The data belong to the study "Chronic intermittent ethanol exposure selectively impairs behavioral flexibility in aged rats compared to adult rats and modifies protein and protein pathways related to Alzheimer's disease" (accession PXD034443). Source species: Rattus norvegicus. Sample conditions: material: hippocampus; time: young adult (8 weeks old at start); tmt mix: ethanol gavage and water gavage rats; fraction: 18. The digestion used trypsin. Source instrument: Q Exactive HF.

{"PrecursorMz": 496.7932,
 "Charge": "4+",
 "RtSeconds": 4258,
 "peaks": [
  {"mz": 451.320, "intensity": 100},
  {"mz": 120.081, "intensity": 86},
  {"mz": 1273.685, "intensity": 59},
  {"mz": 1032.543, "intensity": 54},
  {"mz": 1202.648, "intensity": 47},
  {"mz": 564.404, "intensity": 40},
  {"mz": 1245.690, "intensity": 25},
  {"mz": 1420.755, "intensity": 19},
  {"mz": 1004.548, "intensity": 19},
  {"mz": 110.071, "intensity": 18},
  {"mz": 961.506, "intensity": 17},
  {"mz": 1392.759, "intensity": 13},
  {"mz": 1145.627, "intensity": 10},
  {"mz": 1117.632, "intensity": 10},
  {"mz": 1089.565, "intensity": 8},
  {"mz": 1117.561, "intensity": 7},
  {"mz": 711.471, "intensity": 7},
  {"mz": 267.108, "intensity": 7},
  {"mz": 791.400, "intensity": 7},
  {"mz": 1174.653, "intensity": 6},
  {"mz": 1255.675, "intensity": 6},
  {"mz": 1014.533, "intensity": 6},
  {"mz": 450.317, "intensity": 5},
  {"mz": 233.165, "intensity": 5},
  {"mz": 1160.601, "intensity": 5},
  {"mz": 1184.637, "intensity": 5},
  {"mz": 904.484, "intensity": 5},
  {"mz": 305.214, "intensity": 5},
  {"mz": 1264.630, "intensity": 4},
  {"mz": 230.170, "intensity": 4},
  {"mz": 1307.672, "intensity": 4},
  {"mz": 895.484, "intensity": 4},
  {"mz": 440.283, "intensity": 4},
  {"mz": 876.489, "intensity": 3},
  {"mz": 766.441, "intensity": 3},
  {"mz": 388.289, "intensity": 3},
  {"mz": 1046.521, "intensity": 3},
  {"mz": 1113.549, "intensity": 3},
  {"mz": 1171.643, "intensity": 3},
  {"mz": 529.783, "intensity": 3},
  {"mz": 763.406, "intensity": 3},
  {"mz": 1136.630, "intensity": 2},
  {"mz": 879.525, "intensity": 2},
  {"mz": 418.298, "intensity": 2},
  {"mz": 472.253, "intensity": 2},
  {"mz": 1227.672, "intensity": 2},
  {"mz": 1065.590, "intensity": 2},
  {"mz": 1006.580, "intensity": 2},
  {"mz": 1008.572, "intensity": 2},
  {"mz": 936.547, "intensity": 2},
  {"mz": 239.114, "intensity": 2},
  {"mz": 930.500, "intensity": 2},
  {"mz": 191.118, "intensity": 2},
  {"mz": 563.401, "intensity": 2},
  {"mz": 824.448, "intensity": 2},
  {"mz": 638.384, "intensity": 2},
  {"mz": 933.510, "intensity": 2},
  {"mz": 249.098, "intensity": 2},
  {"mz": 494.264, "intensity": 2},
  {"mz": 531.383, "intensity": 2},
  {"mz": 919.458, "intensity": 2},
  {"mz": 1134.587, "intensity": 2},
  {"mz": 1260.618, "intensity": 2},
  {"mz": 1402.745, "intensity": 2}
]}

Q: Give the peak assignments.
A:
- y1+ +K(tmtpro), 451.32
- y2+ +L, 564.40
- y3+ +F, 711.47
- b4+, 791.40
- b5+ +L, 904.48
- b6+ +G, 961.51
- b7+ +A, 1032.54
- b8+ +I, 1145.63
- b9+ +G, 1202.65
- b10+ +A, 1273.69
- b11+ +F, 1420.76
- b6-H2O++, 472.25
- b7-H2O+, 1014.53
- b9-H2O+, 1184.64
- b10-H2O+, 1255.68
- b11-H2O+, 1402.75
- a4+, 763.41
- a5+, 876.49
- a6+, 933.51
- a7+, 1004.55
- a8+, 1117.63
- a9+, 1174.65
- a10+, 1245.69
- a11+, 1392.76
- imm H, 110.07
- imm F, 120.08
- tag ion, 305.21

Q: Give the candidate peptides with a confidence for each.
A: (tmtpro)-HEGYLGAIGAFLK(tmtpro)
Certainty: 99%
Next best: none in contention

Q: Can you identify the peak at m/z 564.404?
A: Peak m/z 564.404 -> y2+: the last 2 residues (LK), charge 1+.

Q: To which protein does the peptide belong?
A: 4'-phosphopantetheine phosphatase (Pank4, Q923S8), residues 355 to 367.

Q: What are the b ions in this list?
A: b4, b5, b6, b7, b8, b9, b10 and b11.

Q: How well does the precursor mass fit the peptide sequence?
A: A theoretical m/z of 496.7932 puts the error at -0.1 ppm.